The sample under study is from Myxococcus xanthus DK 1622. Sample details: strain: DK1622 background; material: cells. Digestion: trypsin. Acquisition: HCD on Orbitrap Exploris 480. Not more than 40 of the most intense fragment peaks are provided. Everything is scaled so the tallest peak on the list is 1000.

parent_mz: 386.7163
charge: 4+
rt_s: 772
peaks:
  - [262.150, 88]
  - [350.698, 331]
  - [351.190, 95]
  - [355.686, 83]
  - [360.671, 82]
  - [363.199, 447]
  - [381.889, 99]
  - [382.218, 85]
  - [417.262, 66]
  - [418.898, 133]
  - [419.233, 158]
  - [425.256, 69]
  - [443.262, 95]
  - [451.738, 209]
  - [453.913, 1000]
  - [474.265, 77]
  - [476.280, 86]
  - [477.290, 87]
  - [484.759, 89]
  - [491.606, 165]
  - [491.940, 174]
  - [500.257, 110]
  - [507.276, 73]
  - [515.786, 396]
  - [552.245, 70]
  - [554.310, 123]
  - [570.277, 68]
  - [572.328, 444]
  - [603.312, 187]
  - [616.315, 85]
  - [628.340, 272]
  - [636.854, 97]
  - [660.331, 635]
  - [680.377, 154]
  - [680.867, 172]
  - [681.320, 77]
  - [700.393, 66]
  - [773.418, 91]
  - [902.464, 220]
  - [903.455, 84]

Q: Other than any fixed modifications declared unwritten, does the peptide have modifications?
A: No, none.

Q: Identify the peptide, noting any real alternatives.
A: ALSEIKEGDRLQGK, firm

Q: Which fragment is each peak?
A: 773.418 y7, 902.464 y8, 451.738 y8^2+, 515.786 y9^2+, 572.328 y10^2+, 381.889 y10^3+, 636.854 y11^2+, 453.913 y12^3+, 491.606 y13^3+, 507.276 y9-NH3^2+, 628.340 y11-NH3^2+, 382.218 precursor-H2O^4+, 491.940 y13^3+ iso1

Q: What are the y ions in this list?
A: y7, y8, y9, y10, y11, y12 and y13.